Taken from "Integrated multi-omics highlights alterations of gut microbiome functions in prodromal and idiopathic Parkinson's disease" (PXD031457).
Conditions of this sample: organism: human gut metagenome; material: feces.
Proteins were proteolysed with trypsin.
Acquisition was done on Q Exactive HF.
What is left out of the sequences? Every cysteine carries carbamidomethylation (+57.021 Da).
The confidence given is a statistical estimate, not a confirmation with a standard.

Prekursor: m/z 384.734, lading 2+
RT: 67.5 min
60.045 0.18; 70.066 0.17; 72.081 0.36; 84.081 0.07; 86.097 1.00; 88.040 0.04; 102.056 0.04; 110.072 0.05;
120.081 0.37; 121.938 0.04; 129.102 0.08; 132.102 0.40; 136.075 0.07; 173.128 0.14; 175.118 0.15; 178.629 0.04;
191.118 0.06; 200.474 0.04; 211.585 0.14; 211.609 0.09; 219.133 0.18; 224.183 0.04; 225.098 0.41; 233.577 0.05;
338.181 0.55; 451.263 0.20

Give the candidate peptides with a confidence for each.
SHIIVSL
How sure: 98%

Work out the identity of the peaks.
{"60.05": "a1", "72.08": "immonium V", "86.10": "immonium L/I", "110.07": "immonium H", "132.10": "y1", "219.13": "y2", "225.10": "b2", "338.18": "b3", "451.26": "b4"}

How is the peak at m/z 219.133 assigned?
Assignment for m/z 219.133: y2, i.e. the last 2 residues (SL), charge 1+.

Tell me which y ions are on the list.
y1 and y2.

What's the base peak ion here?
m/z 86.097 is assigned as immonium L/I, that is, the immonium ion of leucine or isoleucine.